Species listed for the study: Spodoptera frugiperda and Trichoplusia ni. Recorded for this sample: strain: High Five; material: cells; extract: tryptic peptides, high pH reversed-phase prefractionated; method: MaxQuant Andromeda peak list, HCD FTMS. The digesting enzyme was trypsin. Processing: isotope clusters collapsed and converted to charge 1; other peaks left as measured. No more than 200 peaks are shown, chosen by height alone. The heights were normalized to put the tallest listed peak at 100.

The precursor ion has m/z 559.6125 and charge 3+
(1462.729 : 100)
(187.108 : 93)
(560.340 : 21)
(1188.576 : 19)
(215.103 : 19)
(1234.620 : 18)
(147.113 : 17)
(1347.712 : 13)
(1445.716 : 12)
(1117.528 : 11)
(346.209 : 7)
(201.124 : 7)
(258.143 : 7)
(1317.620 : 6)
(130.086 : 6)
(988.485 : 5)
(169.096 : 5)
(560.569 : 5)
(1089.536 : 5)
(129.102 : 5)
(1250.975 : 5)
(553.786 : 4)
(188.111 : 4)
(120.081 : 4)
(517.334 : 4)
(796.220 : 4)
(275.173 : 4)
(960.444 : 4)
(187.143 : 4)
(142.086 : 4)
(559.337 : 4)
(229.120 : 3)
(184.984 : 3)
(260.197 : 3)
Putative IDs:
1) DVDLQVNRFDEAQK (99%)
Share of listed intensity explained: 76%
Fragment annotation: Imm-F 120.081, y_1-H2O 129.102, y_1-NH3 130.086, y_1 147.113, a_2 187.108, a_2+i 188.111, internal DL-CO 201.124, b_2 215.103, internal DL 229.120, y_2-NH3 258.143, y_2 275.173, y_3 346.209, y_9^2 553.786, y_9-NH3 1089.536, y_10 1234.620, y_11 1347.712, y_12-NH3 1445.716, y_12 1462.729